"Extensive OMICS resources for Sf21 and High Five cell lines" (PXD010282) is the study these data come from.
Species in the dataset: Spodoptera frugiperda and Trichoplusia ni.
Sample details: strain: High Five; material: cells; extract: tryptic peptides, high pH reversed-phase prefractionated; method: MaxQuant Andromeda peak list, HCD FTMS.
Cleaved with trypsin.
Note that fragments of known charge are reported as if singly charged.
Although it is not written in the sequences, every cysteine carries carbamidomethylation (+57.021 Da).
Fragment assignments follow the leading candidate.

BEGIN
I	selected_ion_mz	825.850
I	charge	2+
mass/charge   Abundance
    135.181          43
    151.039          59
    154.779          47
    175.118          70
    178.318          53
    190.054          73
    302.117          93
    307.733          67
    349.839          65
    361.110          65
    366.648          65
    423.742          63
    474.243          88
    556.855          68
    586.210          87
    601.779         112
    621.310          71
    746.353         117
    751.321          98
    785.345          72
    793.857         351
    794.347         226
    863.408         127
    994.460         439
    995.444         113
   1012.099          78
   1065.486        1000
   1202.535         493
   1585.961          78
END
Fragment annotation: 175.118 y1 +R; 474.243 y4 +GNQ; 621.310 y5 +F; 863.408 y7 +NQ; 994.460 y8 +M; 1065.486 y9 +A; 1202.535 y10 +H; 601.779 y10 2+; 302.117 b2 +(+42.01)-MQ; 586.210 b4 +M(+15.99)H
Peptide candidates:
1. (+42.01)-MQM(+15.99)HAMNQFGNQR, probability 60%
2. (+42.01)-M(+15.99)QMHAMNQFGNQR, probability 35%
The fragments leave the site open.
Protein match: Hrp65 protein-like (LOC113497793, A0A7E5VYF5)
Position in protein: 1-13
Taxon: Trichoplusia ni